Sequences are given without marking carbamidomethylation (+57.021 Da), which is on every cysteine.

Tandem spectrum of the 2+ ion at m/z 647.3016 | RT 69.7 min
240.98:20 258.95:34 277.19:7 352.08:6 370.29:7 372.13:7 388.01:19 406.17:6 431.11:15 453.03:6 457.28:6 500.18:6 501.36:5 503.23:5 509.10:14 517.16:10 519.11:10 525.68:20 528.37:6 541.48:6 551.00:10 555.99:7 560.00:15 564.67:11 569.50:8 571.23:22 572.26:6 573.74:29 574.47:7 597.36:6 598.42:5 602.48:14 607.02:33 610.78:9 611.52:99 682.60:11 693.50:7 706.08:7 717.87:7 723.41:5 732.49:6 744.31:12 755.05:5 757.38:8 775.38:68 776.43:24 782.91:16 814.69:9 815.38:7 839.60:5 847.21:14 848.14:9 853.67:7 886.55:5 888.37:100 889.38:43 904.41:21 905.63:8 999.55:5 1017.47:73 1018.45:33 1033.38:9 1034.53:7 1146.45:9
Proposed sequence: IGREDGFIEEE
Confidence: very high
Other contenders: none found
Modified residues: none; Molecular formula: C55H84N14O22; Theoretical neutral mass: 1292.5885 Da; Share of listed intensity explained: 45%; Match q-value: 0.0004; Stretches of unproven order: I1-D5, G6-F7
Ions assigned:
240.98 20 ?
258.95 34 ?
277.19 7 y2+
352.08 6 ?
370.29 7 ?
372.13 7 ?
388.01 19 y3-H2O+ or b7++
406.17 6 y3+
431.11 15 ?
453.03 6 ?
457.28 6 ?
500.18 6 ?
501.36 5 ?
503.23 5 ?
509.10 14 ?
517.16 10 ?
519.11 10 y4+
525.68 20 ?
528.37 6 ?
541.48 6 ?
551.00 10 ?
555.99 7 ?
560.00 15 ?
564.67 11 ?
569.50 8 ?
571.23 22 b5+
572.26 6 b5+ isotope
573.74 29 b10++
574.47 7 ?
597.36 6 ?
598.42 5 ?
602.48 14 ?
607.02 33 ?
610.78 9 ?
611.52 99 ?
682.60 11 ?
693.50 7 ?
706.08 7 ?
717.87 7 ?
723.41 5 y6+
732.49 6 ?
744.31 12 ?
755.05 5 ?
757.38 8 b7-H2O+
775.38 68 b7+
776.43 24 b7+ isotope
782.91 16 ?
814.69 9 ?
815.38 7 ?
839.60 5 ?
847.21 14 ?
848.14 9 ?
853.67 7 ?
886.55 5 ?
888.37 100 b8+
889.38 43 b8+ isotope
904.41 21 ?
905.63 8 ?
999.55 5 b9-H2O+
1017.47 73 b9+
1018.45 33 b9+ isotope
1033.38 9 ?
1034.53 7 ?
1146.45 9 b10+

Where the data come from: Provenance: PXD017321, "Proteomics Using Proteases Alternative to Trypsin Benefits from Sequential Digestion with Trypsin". The sample was sourced from Schizosaccharomyces pombe OY26. Recorded for this sample: strain: oy26; material: whole cell lysate; extract: in-gel digest with GluC. Digested with Glu-C. The spectra come from LTQ Orbitrap Elite, and fragmentation was by CID. The fragment scans are low resolution (about ±0.5 m/z).